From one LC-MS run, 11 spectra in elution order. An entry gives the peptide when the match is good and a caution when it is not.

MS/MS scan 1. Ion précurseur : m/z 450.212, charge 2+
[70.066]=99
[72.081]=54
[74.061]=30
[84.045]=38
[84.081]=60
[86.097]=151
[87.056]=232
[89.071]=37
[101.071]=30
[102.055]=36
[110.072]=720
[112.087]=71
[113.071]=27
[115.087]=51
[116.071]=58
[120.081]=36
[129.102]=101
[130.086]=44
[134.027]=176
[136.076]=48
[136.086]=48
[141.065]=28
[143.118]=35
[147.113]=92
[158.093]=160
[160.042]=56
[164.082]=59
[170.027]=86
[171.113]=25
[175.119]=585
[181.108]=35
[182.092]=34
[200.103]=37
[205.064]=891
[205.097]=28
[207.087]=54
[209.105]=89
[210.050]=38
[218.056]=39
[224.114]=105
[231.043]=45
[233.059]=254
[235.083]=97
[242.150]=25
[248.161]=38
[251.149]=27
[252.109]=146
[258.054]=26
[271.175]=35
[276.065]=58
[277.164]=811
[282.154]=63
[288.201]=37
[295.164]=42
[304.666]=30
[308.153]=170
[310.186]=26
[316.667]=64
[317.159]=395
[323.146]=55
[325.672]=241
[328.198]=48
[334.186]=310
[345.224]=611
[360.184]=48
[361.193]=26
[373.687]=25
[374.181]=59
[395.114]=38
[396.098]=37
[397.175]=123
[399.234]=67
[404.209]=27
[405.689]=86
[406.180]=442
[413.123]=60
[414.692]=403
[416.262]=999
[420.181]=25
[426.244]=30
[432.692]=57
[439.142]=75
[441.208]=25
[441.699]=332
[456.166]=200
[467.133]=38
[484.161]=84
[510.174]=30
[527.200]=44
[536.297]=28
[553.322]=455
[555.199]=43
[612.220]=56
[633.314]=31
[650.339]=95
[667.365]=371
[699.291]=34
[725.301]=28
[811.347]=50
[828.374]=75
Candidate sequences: not identified

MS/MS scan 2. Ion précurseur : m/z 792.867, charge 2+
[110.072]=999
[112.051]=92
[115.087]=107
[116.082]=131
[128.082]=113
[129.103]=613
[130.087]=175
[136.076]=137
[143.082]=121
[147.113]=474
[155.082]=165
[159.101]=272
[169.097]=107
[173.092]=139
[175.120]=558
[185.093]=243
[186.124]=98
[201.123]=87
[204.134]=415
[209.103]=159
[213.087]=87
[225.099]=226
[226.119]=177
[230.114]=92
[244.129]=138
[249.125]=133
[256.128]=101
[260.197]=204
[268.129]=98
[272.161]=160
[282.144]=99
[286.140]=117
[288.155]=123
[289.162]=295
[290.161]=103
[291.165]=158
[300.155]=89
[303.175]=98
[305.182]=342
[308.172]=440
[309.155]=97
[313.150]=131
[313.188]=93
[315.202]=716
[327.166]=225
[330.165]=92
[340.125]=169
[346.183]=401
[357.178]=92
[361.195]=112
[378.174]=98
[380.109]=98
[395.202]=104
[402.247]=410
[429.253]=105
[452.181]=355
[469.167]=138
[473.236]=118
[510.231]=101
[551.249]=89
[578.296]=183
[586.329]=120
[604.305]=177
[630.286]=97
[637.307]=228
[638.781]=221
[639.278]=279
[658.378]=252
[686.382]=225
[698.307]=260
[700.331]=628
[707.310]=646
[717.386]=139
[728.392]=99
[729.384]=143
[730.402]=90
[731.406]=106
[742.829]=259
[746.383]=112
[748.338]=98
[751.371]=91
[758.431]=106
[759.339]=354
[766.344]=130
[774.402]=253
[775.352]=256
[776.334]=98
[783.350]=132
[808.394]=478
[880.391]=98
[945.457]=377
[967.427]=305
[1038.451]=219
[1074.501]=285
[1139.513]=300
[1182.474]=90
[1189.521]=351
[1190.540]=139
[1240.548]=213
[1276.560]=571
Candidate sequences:
- VAHSDEHGFSDQVR isolated at M+1, 99%
Peaks accounted for: 110.072 is immonium H; 707.310 is y12^2+; 1276.560 is y11; 175.120 is y1; 808.394 is y7; 308.172 is b3; 402.247 is y3; 945.457 is y8; 1189.521 is y10; 1074.501 is y9; 639.278 is b6; 698.307 is y12-H2O^2+; 742.829 is y13^2+; 638.781 is y11^2+; 604.305 is y5; 340.125 is internal HSD; 469.167 is internal HSDE; 783.350 is parent-H2O^2+; 473.236 is y8^2+; 395.202 is b4; 290.161 is b3-H2O; 510.231 is b5; 748.338 is a7; 776.334 is b7; 751.371 is y6; 1182.474 is b11

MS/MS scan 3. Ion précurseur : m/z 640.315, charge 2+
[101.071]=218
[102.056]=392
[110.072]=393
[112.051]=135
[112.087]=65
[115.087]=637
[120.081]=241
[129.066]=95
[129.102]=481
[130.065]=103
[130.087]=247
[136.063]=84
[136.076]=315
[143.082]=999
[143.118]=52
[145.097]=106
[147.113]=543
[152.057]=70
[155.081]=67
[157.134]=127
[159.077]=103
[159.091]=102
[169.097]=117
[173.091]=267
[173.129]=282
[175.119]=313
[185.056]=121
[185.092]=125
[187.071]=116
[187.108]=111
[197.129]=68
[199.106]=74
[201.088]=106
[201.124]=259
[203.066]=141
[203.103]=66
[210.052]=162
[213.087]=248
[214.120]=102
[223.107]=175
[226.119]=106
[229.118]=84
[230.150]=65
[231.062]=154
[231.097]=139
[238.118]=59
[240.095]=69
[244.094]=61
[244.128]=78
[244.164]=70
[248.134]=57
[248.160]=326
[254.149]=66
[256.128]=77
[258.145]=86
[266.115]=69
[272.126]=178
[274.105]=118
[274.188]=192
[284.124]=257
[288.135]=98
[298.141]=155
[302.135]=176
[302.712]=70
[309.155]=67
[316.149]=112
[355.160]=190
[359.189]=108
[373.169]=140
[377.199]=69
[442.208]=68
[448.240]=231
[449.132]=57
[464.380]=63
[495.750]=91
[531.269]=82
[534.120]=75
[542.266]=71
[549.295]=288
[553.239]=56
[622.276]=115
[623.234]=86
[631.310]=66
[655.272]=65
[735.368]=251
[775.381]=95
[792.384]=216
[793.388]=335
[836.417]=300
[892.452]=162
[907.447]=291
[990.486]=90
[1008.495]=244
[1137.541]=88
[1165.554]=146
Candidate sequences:
- AAETATWTAETK, 99%
Peaks accounted for: 143.082 is b2; 115.087 is a2; 147.113 is y1; 129.102 is y1-H2O; 102.056 is immonium E; 248.160 is y2; 836.417 is y7; 907.447 is y8; 549.295 is y5; 284.124 is internal AET-H2O; 735.368 is y6; 130.087 is y1-NH3; 1008.495 is y9; 448.240 is y4; 355.160 is b4-H2O; 272.126 is b3; 302.135 is internal AET; 373.169 is b4; 359.189 is y3-H2O; 159.091 is immonium W; 495.750 is y9-H2O^2+; 990.486 is y9-H2O; 1137.541 is y10; 531.269 is y5-H2O; 244.128 is a3; 377.199 is y3; 631.310 is parent-H2O^2+; 230.150 is y2-H2O

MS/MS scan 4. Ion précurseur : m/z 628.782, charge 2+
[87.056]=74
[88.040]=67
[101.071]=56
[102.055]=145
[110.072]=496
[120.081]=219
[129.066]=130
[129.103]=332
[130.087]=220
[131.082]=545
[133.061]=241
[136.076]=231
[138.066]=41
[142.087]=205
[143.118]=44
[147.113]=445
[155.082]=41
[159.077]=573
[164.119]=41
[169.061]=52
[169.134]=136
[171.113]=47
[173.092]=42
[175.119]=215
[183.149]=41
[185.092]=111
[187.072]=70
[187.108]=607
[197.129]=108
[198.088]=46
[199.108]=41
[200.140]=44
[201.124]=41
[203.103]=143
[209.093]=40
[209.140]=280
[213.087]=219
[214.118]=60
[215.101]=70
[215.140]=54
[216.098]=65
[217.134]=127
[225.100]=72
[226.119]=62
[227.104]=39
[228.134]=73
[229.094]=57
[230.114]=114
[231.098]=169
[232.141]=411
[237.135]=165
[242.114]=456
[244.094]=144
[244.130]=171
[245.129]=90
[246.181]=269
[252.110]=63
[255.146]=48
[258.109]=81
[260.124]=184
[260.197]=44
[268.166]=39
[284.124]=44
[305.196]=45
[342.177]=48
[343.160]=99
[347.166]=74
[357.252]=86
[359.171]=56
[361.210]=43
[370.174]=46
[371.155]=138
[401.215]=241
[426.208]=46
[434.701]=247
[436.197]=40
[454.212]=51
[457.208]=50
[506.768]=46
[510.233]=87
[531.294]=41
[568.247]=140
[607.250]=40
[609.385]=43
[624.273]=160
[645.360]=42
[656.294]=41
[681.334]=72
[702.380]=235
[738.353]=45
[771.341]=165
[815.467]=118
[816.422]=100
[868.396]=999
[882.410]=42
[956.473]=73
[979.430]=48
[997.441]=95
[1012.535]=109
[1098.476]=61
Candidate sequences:
- SATEPFNYN(deam)GR, 99%
Peaks accounted for: 868.396 is y7; 159.077 is b2; 131.082 is a2; 242.114 is b3-H2O; 232.141 is y2; 434.701 is y7^2+; 136.076 is immonium Y; 120.081 is immonium F; 175.119 is y1; 260.124 is b3; 771.341 is y6; 624.273 is y5; 102.055 is immonium E; 371.155 is b4-H2O; 997.441 is y8; 510.233 is y4; 347.166 is y3; 87.056 is immonium N; 1098.476 is y9; 359.171 is internal PFN; 979.430 is y8-H2O; 607.250 is y5-NH3

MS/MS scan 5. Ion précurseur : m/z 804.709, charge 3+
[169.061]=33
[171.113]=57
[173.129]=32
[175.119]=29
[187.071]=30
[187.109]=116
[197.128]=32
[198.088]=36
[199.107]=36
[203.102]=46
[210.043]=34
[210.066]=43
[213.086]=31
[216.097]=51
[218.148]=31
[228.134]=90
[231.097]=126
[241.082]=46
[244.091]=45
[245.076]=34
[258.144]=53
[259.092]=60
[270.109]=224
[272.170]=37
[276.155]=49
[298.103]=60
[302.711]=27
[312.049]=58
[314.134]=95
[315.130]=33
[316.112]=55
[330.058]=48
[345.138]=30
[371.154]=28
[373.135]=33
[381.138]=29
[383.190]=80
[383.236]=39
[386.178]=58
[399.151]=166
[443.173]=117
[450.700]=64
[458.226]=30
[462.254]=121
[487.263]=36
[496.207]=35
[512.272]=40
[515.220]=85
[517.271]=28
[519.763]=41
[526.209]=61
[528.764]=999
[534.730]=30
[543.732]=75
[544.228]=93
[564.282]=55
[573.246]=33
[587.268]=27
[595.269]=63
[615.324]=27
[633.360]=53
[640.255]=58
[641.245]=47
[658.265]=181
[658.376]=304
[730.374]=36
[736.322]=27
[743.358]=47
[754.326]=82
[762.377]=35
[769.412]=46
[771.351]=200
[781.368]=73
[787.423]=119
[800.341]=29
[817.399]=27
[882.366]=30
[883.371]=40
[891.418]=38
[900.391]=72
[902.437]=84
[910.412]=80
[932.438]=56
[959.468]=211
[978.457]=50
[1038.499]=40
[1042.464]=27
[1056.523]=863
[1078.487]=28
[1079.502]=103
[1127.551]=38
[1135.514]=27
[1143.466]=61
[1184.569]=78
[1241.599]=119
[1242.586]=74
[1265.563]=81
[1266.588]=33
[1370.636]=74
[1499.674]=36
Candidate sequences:
- AAPTDETNIEEGGAPGDEPVK(cm)EK, 75%
Peaks accounted for: 528.764 is y9^2+; 1056.523 is y9; 658.376 is y5; 270.109 is internal PGD; 959.468 is y8; 658.265 is internal PTDETN; 399.151 is internal PGDE; 231.097 is internal ET; 462.254 is y3; 787.423 is y6; 1241.599 is y12; 314.134 is internal PTD; 544.228 is internal PTDET; 228.134 is internal NI; 902.437 is y7; 1184.569 is y11; 1370.636 is y13; 595.269 is internal PGDEPV; 259.092 is internal EE; 298.103 is internal EEG-H2O; 171.113 is internal PT-CO; 564.282 is y10^2+; 316.112 is internal EEG; 258.144 is y2-H2O; 216.097 is internal TN; 276.155 is y2; 203.102 is internal ET-CO; 769.412 is y6-H2O; 241.082 is internal EE-H2O; 244.091 is internal EGG; 519.763 is y9-H2O^2+; 512.272 is internal EPVK(cm); 1038.499 is y9-H2O; 1127.551 is y10; 198.088 is internal TN-H2O; 199.107 is internal PT; 1499.674 is y14; 496.207 is internal PGDEP; 245.076 is internal DE; 315.130 is internal EGGA; 169.061 is internal EG-H2O; 373.135 is internal EEGG; 197.128 is internal PV; 213.086 is internal ET-H2O; 345.138 is internal ETN; 458.226 is internal ETNI; 187.071 is internal EG; 800.341 is b8; 1078.487 is y20-NH3^2+; 1042.464 is b10; 1135.514 is y21^2+

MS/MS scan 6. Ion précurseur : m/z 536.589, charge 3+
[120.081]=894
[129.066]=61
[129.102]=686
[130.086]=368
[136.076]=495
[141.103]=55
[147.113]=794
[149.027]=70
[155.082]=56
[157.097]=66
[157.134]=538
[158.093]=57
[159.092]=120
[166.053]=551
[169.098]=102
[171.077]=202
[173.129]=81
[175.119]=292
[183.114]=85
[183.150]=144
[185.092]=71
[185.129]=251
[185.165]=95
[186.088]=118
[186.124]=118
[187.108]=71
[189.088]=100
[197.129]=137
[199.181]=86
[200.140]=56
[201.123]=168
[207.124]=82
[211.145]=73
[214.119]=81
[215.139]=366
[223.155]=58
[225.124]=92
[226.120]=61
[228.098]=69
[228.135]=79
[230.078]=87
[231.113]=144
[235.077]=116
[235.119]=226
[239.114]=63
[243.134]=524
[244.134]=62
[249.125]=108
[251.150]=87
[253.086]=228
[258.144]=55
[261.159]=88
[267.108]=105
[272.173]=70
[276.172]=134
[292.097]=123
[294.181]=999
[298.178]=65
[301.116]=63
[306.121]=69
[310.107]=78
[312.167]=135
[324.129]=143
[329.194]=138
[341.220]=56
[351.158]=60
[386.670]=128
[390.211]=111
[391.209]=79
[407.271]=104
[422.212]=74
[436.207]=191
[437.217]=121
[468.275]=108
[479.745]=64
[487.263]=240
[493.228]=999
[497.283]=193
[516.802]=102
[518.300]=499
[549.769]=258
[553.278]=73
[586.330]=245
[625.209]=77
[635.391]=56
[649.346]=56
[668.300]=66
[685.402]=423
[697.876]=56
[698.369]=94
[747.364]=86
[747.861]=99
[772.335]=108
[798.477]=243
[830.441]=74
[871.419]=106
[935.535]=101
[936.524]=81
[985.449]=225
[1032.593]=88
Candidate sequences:
- HDRYEAVNLVTGSM(ox), 99%
Peaks accounted for: 493.228 is b8^2+; 166.053 is y1; 136.076 is immonium Y; 549.769 is b9^2+; 253.086 is y2; 985.449 is b8; 436.207 is b7^2+; 386.670 is b6^2+; 292.097 is y3-H2O; 235.077 is y2-H2O; 772.335 is b6; 189.088 is y2-CH4SO; 310.107 is y3; 351.158 is b5^2+; 258.144 is internal VTG

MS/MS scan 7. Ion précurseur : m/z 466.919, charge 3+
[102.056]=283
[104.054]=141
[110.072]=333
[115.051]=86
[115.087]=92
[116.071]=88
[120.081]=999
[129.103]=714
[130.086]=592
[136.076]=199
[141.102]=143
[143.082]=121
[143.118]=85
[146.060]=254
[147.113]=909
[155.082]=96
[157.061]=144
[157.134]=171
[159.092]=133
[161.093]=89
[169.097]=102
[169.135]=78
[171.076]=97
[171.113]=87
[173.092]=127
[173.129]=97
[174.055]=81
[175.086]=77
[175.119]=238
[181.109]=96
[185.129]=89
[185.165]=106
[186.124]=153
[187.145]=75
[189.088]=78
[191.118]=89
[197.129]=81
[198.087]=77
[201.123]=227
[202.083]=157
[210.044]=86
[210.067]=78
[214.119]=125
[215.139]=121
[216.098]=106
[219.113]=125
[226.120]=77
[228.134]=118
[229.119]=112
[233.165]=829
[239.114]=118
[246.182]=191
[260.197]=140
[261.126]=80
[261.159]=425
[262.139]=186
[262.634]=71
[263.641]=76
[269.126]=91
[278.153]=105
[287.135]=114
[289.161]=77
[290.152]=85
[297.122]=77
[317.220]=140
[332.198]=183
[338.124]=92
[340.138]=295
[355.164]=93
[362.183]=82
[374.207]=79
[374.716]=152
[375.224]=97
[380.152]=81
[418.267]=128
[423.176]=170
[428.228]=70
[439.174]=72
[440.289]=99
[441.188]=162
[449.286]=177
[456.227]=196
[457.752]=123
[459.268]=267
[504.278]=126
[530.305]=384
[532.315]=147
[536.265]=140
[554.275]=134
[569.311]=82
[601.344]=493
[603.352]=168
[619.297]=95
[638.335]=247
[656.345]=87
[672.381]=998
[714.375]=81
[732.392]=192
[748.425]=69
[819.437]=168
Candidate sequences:
- W(ox)HTLIEANTAVK, 65%
- WH(ox)TLIEANTAVK, 10%
Too few site-determining ions to place the modification firmly.
Peaks accounted for for the leading candidate: 147.113 is y1; 129.103 is y1-H2O; 130.086 is y1-NH3; 530.305 is y10^2+; 110.072 is immonium H; 340.138 is b2; 102.056 is immonium E; 201.123 is y4-NH3^2+; 732.392 is y7; 246.182 is y2; 423.176 is b3-H2O; 603.352 is y6; 441.188 is b3; 532.315 is y5; 317.220 is y3; 536.265 is b4-H2O; 554.275 is b4; 159.092 is immonium W; 418.267 is y4; 287.135 is internal ANT; 269.126 is internal ANT-H2O; 714.375 is y7-H2O; 175.086 is a1

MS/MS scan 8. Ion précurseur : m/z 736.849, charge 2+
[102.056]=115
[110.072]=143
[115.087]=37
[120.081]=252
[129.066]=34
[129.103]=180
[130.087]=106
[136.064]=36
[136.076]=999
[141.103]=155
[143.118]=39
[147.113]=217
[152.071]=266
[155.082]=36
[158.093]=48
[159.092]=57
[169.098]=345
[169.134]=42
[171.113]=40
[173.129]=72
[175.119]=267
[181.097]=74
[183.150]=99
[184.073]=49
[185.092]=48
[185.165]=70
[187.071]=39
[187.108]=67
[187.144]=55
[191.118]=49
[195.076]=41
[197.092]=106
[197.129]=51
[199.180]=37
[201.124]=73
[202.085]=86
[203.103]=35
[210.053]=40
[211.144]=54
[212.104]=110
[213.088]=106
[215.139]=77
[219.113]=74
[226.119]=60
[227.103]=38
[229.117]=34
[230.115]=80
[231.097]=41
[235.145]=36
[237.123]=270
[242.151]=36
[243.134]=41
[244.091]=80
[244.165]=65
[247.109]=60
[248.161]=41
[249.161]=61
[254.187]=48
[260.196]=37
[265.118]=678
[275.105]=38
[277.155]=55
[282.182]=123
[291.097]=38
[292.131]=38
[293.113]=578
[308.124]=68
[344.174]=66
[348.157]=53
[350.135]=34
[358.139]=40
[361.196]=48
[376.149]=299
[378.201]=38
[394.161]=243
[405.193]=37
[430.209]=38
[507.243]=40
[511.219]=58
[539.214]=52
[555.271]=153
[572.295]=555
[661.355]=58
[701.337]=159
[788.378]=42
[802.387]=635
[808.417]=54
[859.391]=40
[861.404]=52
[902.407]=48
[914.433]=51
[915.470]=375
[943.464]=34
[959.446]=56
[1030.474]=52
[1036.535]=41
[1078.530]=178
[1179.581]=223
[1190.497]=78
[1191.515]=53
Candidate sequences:
- YETYITEPNWR isolated at M+1, 99%
Peaks accounted for: 136.076 is immonium Y; 265.118 is a2; 802.387 is y6; 293.113 is b2; 572.295 is y4; 915.470 is y7; 376.149 is b3-H2O; 175.119 is y1; 394.161 is b3; 1179.581 is y9; 1078.530 is y8; 701.337 is y5; 555.271 is y4-NH3; 102.056 is immonium E; 212.104 is internal PN; 213.088 is internal ET-H2O; 215.139 is internal IT; 344.174 is y2-NH3; 249.161 is internal YI-CO; 159.092 is immonium W; 187.144 is internal IT-CO; 277.155 is internal YI; 539.214 is b4-H2O; 197.129 is internal IT-H2O; 361.196 is y2; 158.093 is y1-NH3; 231.097 is internal ET; 507.243 is internal ETYI; 227.103 is internal EP; 378.201 is internal TYI; 275.105 is b2-H2O; 203.103 is internal ET-CO

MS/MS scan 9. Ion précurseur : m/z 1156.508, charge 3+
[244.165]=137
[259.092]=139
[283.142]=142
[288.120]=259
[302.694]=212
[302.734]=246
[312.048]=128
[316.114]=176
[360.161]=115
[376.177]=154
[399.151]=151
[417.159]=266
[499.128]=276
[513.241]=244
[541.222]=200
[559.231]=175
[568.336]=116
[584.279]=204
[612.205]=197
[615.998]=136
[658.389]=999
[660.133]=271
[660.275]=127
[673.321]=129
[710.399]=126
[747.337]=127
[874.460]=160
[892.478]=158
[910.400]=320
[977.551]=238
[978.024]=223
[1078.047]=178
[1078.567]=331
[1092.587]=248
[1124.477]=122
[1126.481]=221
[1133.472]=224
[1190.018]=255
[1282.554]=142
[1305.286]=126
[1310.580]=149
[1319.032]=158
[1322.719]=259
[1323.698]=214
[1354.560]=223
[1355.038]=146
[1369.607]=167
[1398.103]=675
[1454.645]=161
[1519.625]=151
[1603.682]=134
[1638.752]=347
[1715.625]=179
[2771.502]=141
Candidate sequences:
- AATGEEISAEELGGADLHC(cam)GESGVTDYYAHNDK isolated at M+1, 90%
Peaks accounted for: 1398.103 is y26^2+; 910.400 is y7; 417.159 is internal TGEE; 288.120 is internal TGE; 1190.018 is y22^2+; 513.241 is y4; 1133.472 is y21^2+; 1354.560 is y25^2+; 1126.481 is y9; 584.279 is y5; 541.222 is b6-H2O; 316.114 is internal GEE; 559.231 is b6; 1369.607 is y12; 1454.645 is y27^2+; 376.177 is y3; 1282.554 is y11; 283.142 is b4-H2O; 1603.682 is y30-NH3^2+; 747.337 is y6; 1124.477 is y21-H2O^2+

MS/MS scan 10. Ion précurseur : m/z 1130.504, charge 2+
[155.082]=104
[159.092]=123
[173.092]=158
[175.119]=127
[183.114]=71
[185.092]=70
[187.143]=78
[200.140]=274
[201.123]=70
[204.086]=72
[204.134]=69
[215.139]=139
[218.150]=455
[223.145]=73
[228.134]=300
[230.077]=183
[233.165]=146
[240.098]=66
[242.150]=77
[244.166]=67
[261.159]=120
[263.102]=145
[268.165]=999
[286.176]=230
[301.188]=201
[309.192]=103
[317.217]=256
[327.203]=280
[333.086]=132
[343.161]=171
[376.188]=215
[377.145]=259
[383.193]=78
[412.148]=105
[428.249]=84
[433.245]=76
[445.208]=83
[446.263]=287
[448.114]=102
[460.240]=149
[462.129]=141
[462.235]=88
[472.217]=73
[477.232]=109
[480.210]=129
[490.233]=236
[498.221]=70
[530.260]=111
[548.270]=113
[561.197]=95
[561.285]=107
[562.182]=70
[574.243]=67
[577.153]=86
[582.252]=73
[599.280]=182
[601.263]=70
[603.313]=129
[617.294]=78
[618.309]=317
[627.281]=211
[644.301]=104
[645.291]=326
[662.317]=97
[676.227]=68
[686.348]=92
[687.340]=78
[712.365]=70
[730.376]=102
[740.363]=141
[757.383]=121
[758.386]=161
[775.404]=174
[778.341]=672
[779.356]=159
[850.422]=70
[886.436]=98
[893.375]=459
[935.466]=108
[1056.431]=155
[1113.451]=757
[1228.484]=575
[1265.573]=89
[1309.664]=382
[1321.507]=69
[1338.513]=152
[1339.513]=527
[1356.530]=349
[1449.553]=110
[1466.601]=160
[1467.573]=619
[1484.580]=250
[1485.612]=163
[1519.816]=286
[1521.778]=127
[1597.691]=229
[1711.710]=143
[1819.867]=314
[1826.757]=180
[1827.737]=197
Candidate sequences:
- ATLFDNLQQDGYDC(cam)GDEVAK isolated at M+1, 99%
Peaks accounted for: 268.165 is b3-H2O; 1113.451 is y10; 778.341 is y7; 1467.573 is y13-NH3; 1228.484 is y11; 1339.513 is y12-NH3; 893.375 is y8; 218.150 is y2; 1356.530 is y12; 645.291 is b6-NH3; 618.309 is y6; 228.134 is internal NL; 446.263 is y4; 200.140 is y2-H2O; 377.145 is internal FDN; 317.217 is y3; 1484.580 is y13; 490.233 is internal LFDN; 286.176 is b3; 1597.691 is y14; 376.188 is internal LFD; 230.077 is internal DN; 1826.757 is y16; 775.404 is b7; 343.161 is internal DNL; 758.386 is b7-NH3; 1466.601 is y13-H2O; 173.092 is b2; 1056.431 is y9; 1338.513 is y12-H2O; 233.165 is internal LF-CO; 263.102 is internal FD; 1711.710 is y15; 462.129 is internal C(cam)GDE; 215.139 is internal TL; 333.086 is internal DC(cam)G; 757.383 is b7-H2O; 261.159 is internal LF; 548.270 is b5; 530.260 is b5-H2O; 477.232 is internal TLFD; 561.285 is y5; 155.082 is b2-H2O; 644.301 is b6-H2O; 448.114 is internal DC(cam)GD; 886.436 is b8-NH3; 662.317 is b6; 428.249 is y4-H2O; 187.143 is internal TL-CO; 242.150 is internal LQ; 433.245 is b4; 201.123 is y2-NH3

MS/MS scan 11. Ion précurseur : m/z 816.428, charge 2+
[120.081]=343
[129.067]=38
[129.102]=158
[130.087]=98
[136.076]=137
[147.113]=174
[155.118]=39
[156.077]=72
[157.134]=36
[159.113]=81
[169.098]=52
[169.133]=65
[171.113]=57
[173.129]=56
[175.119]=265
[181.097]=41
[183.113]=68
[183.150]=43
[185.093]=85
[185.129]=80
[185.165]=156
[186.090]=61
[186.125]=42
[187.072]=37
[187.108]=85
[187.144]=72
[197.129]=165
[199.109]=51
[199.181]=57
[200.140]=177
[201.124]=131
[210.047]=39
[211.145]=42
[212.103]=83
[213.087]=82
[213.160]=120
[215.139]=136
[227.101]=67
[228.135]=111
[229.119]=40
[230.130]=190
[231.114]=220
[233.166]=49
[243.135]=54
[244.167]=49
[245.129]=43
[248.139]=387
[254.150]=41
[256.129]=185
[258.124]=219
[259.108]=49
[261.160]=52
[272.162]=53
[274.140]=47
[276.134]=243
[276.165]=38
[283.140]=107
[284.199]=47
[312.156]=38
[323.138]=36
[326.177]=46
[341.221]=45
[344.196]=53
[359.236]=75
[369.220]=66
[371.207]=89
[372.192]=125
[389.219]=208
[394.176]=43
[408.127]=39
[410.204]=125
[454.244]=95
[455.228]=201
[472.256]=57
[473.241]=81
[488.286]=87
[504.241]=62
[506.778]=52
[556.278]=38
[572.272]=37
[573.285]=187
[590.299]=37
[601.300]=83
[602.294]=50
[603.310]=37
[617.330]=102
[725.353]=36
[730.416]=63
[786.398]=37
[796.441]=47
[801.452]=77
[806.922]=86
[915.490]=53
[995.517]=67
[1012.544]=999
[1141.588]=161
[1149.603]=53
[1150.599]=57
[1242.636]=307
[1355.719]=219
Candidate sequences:
- QFLTEPNAIEEAIR isolated at M+1, 99%
Peaks accounted for: 1012.544 is y9; 248.139 is a2; 120.081 is immonium F; 1242.636 is y11; 175.119 is y1; 276.134 is b2; 258.124 is b2-H2O; 1355.719 is y12; 389.219 is b3; 197.129 is internal LT-H2O; 1141.588 is y10; 215.139 is internal LT; 372.192 is b3-NH3; 283.140 is internal PNA; 617.330 is y5; 371.207 is b3-H2O; 488.286 is y4; 806.922 is parent-H2O^2+; 212.103 is internal PN; 601.300 is b5-H2O; 473.241 is b4-NH3; 185.129 is internal AI; 801.452 is y7; 359.236 is y3; 187.144 is internal LT-CO; 995.517 is y9-NH3; 730.416 is y6; 186.090 is internal NA; 472.256 is b4-H2O; 243.135 is internal IE; 915.490 is y8; 506.778 is y9^2+; 261.160 is internal FL; 259.108 is b2-NH3; 233.166 is internal FL-CO; 157.134 is internal AI-CO

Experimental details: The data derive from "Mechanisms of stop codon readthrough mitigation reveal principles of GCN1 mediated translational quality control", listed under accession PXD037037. The study covers Caenorhabditis elegans and Homo sapiens. Peptides were generated by digestion with trypsin. For these measurements the instrument was Q Exactive HF and fragmentation was done by HCD.